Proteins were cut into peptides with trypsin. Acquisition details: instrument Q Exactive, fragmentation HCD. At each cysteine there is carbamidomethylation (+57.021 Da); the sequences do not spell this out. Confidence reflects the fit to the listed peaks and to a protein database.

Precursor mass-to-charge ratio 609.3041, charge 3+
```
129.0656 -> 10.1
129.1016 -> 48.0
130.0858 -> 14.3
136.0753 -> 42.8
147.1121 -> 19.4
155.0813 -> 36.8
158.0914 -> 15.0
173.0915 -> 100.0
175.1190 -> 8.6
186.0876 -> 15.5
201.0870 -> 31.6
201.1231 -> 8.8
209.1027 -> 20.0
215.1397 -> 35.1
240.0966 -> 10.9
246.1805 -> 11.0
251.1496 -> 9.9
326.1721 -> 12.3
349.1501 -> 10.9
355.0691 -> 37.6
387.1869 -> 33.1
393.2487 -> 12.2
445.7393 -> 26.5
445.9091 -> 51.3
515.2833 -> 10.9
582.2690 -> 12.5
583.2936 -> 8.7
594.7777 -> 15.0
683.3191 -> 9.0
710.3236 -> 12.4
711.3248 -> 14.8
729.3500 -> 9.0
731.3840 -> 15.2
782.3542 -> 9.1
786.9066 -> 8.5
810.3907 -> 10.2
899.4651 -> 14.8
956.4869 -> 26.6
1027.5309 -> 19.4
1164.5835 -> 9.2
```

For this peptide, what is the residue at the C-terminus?
Residue: lysine (K).

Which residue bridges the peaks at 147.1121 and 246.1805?
The residue mass of valine (V) is 99.0684, which matches the gap of 99.0684.

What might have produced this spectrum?
AEQGYIHAGPAGSGHFVK - confident

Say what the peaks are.
| m/z | ion |
|---|---|
| 129.1016 | y1-H2O+ |
| 130.0858 | y1-NH3+ |
| 136.0753 | imm. Y |
| 147.1121 | y1+ |
| 173.0915 | a2+ |
| 201.0870 | b2+ |
| 246.1805 | y2+ |
| 349.1501 | QGY internal |
| 393.2487 | y3+ |
| 731.3840 | y7+ |
| 782.3542 | b7-NH3+ |
| 899.4651 | y9+ |
| 956.4869 | y10+ |
| 1027.5309 | y11+ |
| 1164.5835 | y12+ |

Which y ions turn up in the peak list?
y1, y2, y3, y7, y9, y10, y11 and y12.

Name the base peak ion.
Identity of m/z 173.0915: a2+ - the first 2 residues (AE), charge 1+, minus CO.